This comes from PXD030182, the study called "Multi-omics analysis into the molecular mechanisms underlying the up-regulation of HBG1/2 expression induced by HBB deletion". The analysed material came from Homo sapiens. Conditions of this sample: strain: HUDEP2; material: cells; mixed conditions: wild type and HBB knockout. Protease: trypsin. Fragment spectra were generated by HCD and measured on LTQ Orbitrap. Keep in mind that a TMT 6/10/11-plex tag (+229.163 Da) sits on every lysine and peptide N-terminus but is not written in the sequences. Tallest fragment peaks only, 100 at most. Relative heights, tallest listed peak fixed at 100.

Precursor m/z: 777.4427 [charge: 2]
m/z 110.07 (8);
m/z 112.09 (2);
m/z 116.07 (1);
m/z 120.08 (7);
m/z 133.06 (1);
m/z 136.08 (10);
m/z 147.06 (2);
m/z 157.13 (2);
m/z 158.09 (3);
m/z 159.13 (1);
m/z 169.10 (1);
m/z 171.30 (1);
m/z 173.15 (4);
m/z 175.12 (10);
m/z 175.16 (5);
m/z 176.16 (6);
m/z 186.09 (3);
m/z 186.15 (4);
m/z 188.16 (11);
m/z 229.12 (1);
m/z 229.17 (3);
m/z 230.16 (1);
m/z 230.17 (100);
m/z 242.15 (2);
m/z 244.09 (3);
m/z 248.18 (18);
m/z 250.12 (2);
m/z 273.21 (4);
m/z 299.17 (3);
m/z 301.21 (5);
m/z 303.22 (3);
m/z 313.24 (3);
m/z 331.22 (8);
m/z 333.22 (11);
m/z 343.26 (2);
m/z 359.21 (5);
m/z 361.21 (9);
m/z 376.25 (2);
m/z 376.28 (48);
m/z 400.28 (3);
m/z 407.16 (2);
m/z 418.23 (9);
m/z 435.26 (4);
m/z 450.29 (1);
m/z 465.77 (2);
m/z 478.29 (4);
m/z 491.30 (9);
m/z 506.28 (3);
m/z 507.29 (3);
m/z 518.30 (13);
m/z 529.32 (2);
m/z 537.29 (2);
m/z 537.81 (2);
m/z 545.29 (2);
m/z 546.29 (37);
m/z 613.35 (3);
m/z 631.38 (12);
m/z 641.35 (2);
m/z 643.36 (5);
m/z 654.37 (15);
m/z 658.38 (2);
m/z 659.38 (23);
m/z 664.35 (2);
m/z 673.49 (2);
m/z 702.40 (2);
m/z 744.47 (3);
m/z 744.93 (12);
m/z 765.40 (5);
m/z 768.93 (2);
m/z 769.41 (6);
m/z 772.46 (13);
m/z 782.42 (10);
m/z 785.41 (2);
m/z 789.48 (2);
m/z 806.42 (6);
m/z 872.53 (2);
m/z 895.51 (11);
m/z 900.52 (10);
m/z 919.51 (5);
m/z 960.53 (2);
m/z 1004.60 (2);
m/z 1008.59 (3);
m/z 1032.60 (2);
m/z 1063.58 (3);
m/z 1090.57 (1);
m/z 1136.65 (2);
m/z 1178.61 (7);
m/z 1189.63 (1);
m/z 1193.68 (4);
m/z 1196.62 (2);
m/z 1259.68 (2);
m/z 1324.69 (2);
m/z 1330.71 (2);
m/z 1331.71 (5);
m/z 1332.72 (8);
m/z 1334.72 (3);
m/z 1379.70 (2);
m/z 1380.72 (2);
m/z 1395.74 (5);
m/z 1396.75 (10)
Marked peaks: immonium Y (136.08), tag ion (230.17), internal-GQI (299.17), a1+ (333.22), b1+ (361.21), y1+ (376.28), internal-QYD (407.16), b2+ (418.23), y2+ (491.30), a3+ (518.30), b3+ (546.29), a4+ (631.38), y3+ (654.37), b4+ (659.38), a5+ (744.47), y4-NH3+ (765.40), p-NH3++ (768.93), b5+ (772.46), y4+ (782.42), a6+ (872.53), y5+ (895.51), b6+ (900.52), y6+ (1008.59), b7+ (1063.58), y7+ (1136.65), b8+ (1178.61), y8+ (1193.68)
Assignment: MGQIIQYDK
ID confidence: 99%
Modifications: only the fixed ones
Formula: C64[13C]8H118N14[15N]2O19S
Matched intensity: 59%
Bonds covered: 8 of 8
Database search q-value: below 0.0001
Protein match: Probable E3 ubiquitin-protein ligase HERC4 (HERC4, Q5GLZ8)
Species: Homo sapiens
Measured neutral mass: 1552.871 Da